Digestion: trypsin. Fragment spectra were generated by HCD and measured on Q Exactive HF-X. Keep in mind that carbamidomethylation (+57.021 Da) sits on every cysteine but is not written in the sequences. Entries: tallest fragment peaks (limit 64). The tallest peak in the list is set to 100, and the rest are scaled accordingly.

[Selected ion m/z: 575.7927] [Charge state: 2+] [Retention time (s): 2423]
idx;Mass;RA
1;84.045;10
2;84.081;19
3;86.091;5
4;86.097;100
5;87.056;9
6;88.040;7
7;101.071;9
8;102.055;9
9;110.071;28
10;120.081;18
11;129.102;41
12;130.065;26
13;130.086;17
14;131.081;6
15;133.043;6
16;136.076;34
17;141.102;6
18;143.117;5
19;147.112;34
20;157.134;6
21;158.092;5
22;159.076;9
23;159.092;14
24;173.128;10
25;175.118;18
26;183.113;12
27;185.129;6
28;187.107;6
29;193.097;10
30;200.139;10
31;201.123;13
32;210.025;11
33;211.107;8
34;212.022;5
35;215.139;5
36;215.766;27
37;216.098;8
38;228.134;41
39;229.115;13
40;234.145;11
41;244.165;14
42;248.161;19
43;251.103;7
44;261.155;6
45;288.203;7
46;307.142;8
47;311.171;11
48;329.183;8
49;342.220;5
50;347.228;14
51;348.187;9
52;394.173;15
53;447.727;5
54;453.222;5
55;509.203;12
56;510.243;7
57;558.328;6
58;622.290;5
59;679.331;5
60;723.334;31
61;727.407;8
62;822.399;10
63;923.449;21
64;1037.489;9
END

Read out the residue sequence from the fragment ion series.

The neutral mass of the precursor (m/z 575.7927, 2+) is 1149.571 Da.

Reading from the C-terminal end, the y series starts at water plus a proton (19.018):
y1 147.112: +128.094 = K
y2 307.142: +160.030 = C(+57.02)
y3 394.173: +87.031 = S
y4 509.203: +115.030 = D
y5 622.290: +113.087 = L/I
y6 723.334: +101.044 = T
y7 822.399: +99.065 = V
y8 923.449: +101.050 = T
y9 1037.489: +114.040 = N
Delta mass, final y ion to intact peptide (MH+): 113.09 = L/I

b ions in order from the N-terminus, measured from a proton (1.007):
b2 228.134: +227.127 = tentatively A + R, or L/I + N, or Q + V, order unknown
b3 329.183: +101.049 = T

Result: LNTVTLDSCK, 1149.570 Da (calculated). These steps cannot tell L from I.

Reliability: high
Ion assignments:
ion	m/z
imm. K-17	84.081
imm. L/I	86.097
imm. N	87.056
imm. D	88.040
y1-18	129.102
y1-17	130.086
imm. C(cam)	133.043
y1	147.112
a2	200.139
b2-17	211.107
b2	228.134
y2	307.142
b3-18	311.171
b3	329.183
y3	394.173
y8-18^2+	453.222
y4	509.203
y9-18^2+	510.243
y5	622.290
y6	723.334
y7	822.399
y8	923.449
y9	1037.489